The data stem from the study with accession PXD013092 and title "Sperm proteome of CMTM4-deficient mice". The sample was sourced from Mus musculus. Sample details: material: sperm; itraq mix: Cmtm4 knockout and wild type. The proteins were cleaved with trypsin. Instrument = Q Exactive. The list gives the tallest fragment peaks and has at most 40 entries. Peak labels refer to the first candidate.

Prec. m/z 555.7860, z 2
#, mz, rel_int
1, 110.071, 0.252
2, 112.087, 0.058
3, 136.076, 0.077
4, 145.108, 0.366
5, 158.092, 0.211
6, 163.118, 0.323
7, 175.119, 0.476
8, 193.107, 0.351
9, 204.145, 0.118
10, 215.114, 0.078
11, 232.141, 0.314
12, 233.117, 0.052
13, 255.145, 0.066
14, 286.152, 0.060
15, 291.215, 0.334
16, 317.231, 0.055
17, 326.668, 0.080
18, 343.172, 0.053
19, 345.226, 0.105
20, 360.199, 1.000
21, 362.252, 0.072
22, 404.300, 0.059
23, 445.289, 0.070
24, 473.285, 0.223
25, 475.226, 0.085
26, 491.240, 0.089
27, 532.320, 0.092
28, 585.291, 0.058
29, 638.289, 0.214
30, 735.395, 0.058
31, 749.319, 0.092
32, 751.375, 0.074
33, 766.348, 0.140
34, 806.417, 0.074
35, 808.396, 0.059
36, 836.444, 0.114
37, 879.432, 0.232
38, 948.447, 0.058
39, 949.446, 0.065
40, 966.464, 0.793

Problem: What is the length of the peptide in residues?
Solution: Number of residues: 9.

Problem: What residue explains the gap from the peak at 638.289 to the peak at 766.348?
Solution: It works out to 128.059, which fits glutamine (Q) (residue mass 128.059).

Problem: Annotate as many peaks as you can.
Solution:
- 112.087: immonium R-NH3
- 136.076: immonium Y
- 145.108: whole tag
- 158.092: y1-NH3
- 175.119: y1
- 204.145: a1
- 215.114: y2-NH3
- 232.141: b1
- 286.152: y3-NH3
- 317.231: a2
- 343.172: y4-NH3
- 345.226: b2
- 360.199: y4
- 445.289: a3
- 473.285: b3
- 475.226: y5
- 638.289: y6
- 749.319: y7-NH3
- 751.375: b5
- 766.348: y7
- 808.396: b6
- 879.432: b7

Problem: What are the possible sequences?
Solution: (+144.10)-SLQYDGAGR
Reliability: secure

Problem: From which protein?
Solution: Alpha-N-acetylgalactosaminide alpha-2,6-sialyltransferase 2 (St6galnac2, C0J8I2), residues 273 to 281.

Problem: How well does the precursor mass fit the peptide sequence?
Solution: Theoretical m/z = 555.7866, thus error = -1.1 ppm.

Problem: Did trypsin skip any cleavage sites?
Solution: Zero missed sites.

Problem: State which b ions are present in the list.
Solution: b1, b2, b3, b5, b6 and b7.